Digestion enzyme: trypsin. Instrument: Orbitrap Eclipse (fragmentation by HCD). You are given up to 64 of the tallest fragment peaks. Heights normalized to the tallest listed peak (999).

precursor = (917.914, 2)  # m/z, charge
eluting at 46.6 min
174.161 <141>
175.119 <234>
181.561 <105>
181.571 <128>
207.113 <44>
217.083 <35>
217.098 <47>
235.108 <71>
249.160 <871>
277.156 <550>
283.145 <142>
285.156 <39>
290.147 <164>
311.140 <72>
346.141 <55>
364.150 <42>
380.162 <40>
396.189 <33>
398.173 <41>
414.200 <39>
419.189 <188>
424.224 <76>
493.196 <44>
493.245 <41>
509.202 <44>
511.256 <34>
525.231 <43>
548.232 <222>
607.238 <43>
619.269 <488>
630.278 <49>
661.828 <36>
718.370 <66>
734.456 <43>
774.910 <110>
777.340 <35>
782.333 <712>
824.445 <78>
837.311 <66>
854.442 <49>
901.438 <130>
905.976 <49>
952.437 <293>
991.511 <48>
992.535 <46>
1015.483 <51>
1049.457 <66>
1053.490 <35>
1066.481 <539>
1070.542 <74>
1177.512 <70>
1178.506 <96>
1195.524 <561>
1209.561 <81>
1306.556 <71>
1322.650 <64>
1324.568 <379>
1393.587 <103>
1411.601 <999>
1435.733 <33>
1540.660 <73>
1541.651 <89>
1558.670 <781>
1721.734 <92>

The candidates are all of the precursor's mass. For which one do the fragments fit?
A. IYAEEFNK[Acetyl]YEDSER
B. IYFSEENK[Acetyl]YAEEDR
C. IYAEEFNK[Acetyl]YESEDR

Choice B (IYFSEENK[Acetyl]YAEEDR). Ion matches (b and y): 4 for A, 17 for B and 6 for C.

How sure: 0.99
Explained peaks: y11 = 1411.60, a2 = 249.16, y12 = 1558.67, y6 = 782.33, y9 = 1195.52, b2 = 277.16, y8 = 1066.48, y5 = 619.27, y10 = 1324.57, y7 = 952.44, y1 = 175.12, y4 = 548.23, y3 = 419.19, y2 = 290.15, internal YF-CO = 283.15, y11-H2O = 1393.59, y9-NH3 = 1178.51, y13 = 1721.73, y12-NH3 = 1541.65, b3 = 424.22, y12-H2O = 1540.66, internal YF = 311.14, y10-H2O = 1306.56, internal FS = 235.11, y9-H2O = 1177.51, y8-NH3 = 1049.46, internal FSE-H2O = 346.14, internal FS-H2O = 217.10, internal FS-CO = 207.11, internal FSEE = 493.20, y8-NH3++ = 525.23, internal FSE = 364.15, b4-H2O = 493.25, internal YFS = 398.17, internal YFS-H2O = 380.16, internal NK[Acetyl] = 285.16, internal ENK[Acetyl] = 414.20, b8 = 1053.49, internal SE = 217.08, b4 = 511.26, internal ENK[Acetyl]-H2O = 396.19